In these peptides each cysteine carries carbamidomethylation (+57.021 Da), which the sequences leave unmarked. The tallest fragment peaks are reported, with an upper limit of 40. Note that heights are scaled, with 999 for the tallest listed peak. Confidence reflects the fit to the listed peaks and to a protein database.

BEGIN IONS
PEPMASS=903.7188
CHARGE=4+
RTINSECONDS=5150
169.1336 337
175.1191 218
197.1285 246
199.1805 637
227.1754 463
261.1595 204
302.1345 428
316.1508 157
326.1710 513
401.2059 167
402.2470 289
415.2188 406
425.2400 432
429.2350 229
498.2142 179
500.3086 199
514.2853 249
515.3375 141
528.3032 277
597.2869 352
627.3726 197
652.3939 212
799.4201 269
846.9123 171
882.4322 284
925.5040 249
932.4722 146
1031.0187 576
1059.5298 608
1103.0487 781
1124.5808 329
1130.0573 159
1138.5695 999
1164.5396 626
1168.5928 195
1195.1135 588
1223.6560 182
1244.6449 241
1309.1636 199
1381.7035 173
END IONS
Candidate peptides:
1) ILSDVVGDPVEVIASGPTVASSHNVQDCLHILNR [almost certain, 99%]
Mods: only the fixed ones; Molecular formula: C155H255N45O52S; Species: Homo sapiens; Residues whose order the peaks leave open: S3-D4, G7-D8, P9-V10, P17-V19, S21-H23, N24-V25, Q26-D27, C28-L29, H30-I31, L32-N33
Peak identities: y21 2+ (1138.5695), y20 2+ (1103.0487), a2 (199.1805), y19 2+ (1059.5298), y22 2+ (1195.1135), y18 2+ (1031.0187), internal PVE (326.1710), b2 (227.1754), internal PVEV (425.2400), internal SDV (302.1345), internal LSDV (415.2188), internal PV-CO (169.1336), b11 (1124.5808), y3 (402.2470), y15 2+ (882.4322), b5 (528.3032), b8 (799.4201), y7 (925.5040), internal PV (197.1285), y23 2+ (1244.6449), b4 (429.2350), y1 (175.1191), y5 (652.3939), y24 2+ (1309.1636), a5 (500.3086), b6 (627.3726), y9 (1168.5928), b12 (1223.6560), y11 (1381.7035), y14 2+ (846.9123), internal SDVV (401.2059), y21-NH3 2+ (1130.0573), internal LSD (316.1508)

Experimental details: Sample species: Homo sapiens. Experimental condition: material: liver tissue; method: LC-MS/MS, Q Exactive HF. Which fragmentation method? HCD.